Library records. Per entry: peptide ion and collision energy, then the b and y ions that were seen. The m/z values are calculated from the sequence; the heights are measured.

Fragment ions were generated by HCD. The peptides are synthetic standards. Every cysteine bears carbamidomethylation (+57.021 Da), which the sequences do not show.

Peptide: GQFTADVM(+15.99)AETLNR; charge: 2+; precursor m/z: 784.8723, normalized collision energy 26
Mz=175.119 relInt=9 ann=y1
Mz=186.087 relInt=100 ann=b2
Mz=289.162 relInt=20 ann=y2
Mz=333.156 relInt=37 ann=b3
Mz=402.246 relInt=15 ann=y3
Mz=425.708 relInt=2 ann=y7(2+)
Mz=434.203 relInt=22 ann=b4
Mz=475.242 relInt=3 ann=y8(2+)
Mz=503.294 relInt=38 ann=y4
Mz=505.241 relInt=11 ann=b5
Mz=532.756 relInt=2 ann=y9(2+)
Mz=568.274 relInt=6 ann=y10(2+)
Mz=618.798 relInt=12 ann=y11(2+)
Mz=620.267 relInt=7 ann=b6
Mz=632.336 relInt=21 ann=y5
Mz=692.332 relInt=38 ann=y12(2+)
Mz=703.373 relInt=40 ann=y6
Mz=719.336 relInt=10 ann=b7
Mz=756.362 relInt=1 ann=y13(2+)
Mz=850.409 relInt=59 ann=y7
Mz=866.371 relInt=4 ann=b8
Mz=937.408 relInt=2 ann=b9
Mz=949.477 relInt=30 ann=y8
Mz=1064.504 relInt=62 ann=y9
Mz=1066.451 relInt=3 ann=b10
Mz=1135.541 relInt=52 ann=y10
Mz=1167.499 relInt=1 ann=b11
Mz=1236.589 relInt=43 ann=y11
Mz=1383.657 relInt=23 ann=y12

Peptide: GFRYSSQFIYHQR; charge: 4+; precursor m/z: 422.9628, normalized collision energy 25
Mz=175.119 relInt=14 ann=y1
Mz=220.622 relInt=17 ann=y3(2+)
Mz=302.154 relInt=43 ann=y4(2+)
Mz=303.178 relInt=30 ann=y2
Mz=306.150 relInt=4 ann=b5(2+)
Mz=358.696 relInt=31 ann=y5(2+)
Mz=361.198 relInt=32 ann=b3
Mz=432.230 relInt=92 ann=y6(2+)
Mz=440.236 relInt=51 ann=y3
Mz=495.585 relInt=31 ann=y11(3+)
Mz=496.259 relInt=31 ann=y7(2+)
Mz=524.262 relInt=15 ann=b4
Mz=539.775 relInt=21 ann=y8(2+)
Mz=544.607 relInt=13 ann=y12(3+)
Mz=583.291 relInt=17 ann=y9(2+)
Mz=603.300 relInt=100 ann=y4
Mz=611.294 relInt=25 ann=b5
Mz=698.326 relInt=20 ann=b6
Mz=716.384 relInt=32 ann=y5
Mz=826.384 relInt=6 ann=b7
Mz=863.452 relInt=16 ann=y6

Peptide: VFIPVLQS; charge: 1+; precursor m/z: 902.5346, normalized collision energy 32
Mz=234.108 relInt=16 ann=y2
Mz=247.144 relInt=49 ann=b2
Mz=347.193 relInt=28 ann=y3
Mz=360.228 relInt=13 ann=b3
Mz=446.261 relInt=2 ann=y4
Mz=457.281 relInt=12 ann=b4
Mz=543.314 relInt=100 ann=y5
Mz=556.349 relInt=23 ann=b5
Mz=656.398 relInt=10 ann=y6
Mz=669.433 relInt=5 ann=b6
Mz=797.492 relInt=3 ann=b7

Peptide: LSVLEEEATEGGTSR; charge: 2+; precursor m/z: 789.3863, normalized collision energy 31
Mz=175.119 relInt=7 ann=y1
Mz=201.123 relInt=22 ann=b2
Mz=262.151 relInt=7 ann=y2
Mz=300.192 relInt=39 ann=b3
Mz=363.199 relInt=3 ann=y3
Mz=413.276 relInt=9 ann=b4
Mz=420.220 relInt=7 ann=y4
Mz=477.242 relInt=40 ann=y5
Mz=542.318 relInt=3 ann=b5
Mz=606.284 relInt=28 ann=y6
Mz=639.794 relInt=2 ann=y12(2+)
Mz=671.361 relInt=2 ann=b6
Mz=689.328 relInt=3 ann=y13(2+)
Mz=707.332 relInt=52 ann=y7
Mz=778.369 relInt=64 ann=y8
Mz=800.404 relInt=2 ann=b7
Mz=907.412 relInt=62 ann=y9
Mz=1036.454 relInt=93 ann=y10
Mz=1165.497 relInt=100 ann=y11
Mz=1278.581 relInt=60 ann=y12
Mz=1377.649 relInt=9 ann=y13
Mz=1464.681 relInt=4 ann=y14

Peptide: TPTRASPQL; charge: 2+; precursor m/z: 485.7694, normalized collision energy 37
Mz=132.102 relInt=23 ann=y1
Mz=199.108 relInt=13 ann=b2
Mz=260.160 relInt=4 ann=y2
Mz=300.155 relInt=2 ann=b3
Mz=307.666 relInt=22 ann=b6(2+)
Mz=356.193 relInt=11 ann=b7(2+)
Mz=357.213 relInt=9 ann=y3
Mz=420.222 relInt=2 ann=b8(2+)
Mz=456.257 relInt=9 ann=b4
Mz=527.294 relInt=9 ann=b5
Mz=614.326 relInt=100 ann=b6
Mz=671.383 relInt=3 ann=y6
Mz=711.378 relInt=4 ann=b7
Mz=772.431 relInt=18 ann=y7
Mz=839.437 relInt=20 ann=b8
Mz=869.484 relInt=12 ann=y8

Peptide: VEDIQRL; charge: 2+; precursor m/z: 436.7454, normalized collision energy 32
Mz=132.102 relInt=4 ann=y1
Mz=229.118 relInt=20 ann=b2
Mz=288.203 relInt=6 ann=y2
Mz=344.145 relInt=8 ann=b3
Mz=416.262 relInt=23 ann=y3
Mz=529.346 relInt=37 ann=y4
Mz=644.373 relInt=100 ann=y5
Mz=773.415 relInt=63 ann=y6

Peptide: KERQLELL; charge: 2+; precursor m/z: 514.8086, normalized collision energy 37
Mz=132.102 relInt=26 ann=y1
Mz=245.186 relInt=20 ann=y2
Mz=271.656 relInt=4 ann=b4(2+)
Mz=328.198 relInt=10 ann=b5(2+)
Mz=392.719 relInt=35 ann=b6(2+)
Mz=414.246 relInt=5 ann=b3
Mz=449.261 relInt=11 ann=b7(2+)
Mz=542.305 relInt=11 ann=b4
Mz=655.389 relInt=22 ann=b5
Mz=771.472 relInt=10 ann=y6
Mz=784.431 relInt=100 ann=b6
Mz=897.515 relInt=12 ann=b7
Mz=900.515 relInt=15 ann=y7